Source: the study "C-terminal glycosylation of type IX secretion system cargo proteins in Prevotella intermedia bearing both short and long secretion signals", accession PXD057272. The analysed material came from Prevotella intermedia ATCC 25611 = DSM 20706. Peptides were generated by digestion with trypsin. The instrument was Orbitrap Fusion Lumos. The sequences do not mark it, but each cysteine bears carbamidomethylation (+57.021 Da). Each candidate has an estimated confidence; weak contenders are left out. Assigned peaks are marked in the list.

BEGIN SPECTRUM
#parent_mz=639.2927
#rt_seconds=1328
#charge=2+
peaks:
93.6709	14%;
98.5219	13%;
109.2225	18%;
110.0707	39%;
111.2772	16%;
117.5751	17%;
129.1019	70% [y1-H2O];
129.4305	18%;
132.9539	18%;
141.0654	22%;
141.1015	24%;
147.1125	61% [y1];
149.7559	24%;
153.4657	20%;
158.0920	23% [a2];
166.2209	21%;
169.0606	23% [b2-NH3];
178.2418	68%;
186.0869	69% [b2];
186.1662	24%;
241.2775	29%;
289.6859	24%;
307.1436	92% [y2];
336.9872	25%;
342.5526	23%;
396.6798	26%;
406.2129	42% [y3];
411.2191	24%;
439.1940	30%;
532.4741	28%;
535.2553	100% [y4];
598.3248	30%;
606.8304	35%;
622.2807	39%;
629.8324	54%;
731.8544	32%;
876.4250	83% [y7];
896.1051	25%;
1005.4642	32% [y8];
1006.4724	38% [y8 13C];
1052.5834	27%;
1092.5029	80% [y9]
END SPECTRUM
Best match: ANSENNIEVCK, probability 99%
Modified residues: only the fixed ones; Formula: C50H84N16O21S; Calculated mass: 1276.5718 Da; Precursor mass error: -0.7 ppm; Matched intensity: 47%; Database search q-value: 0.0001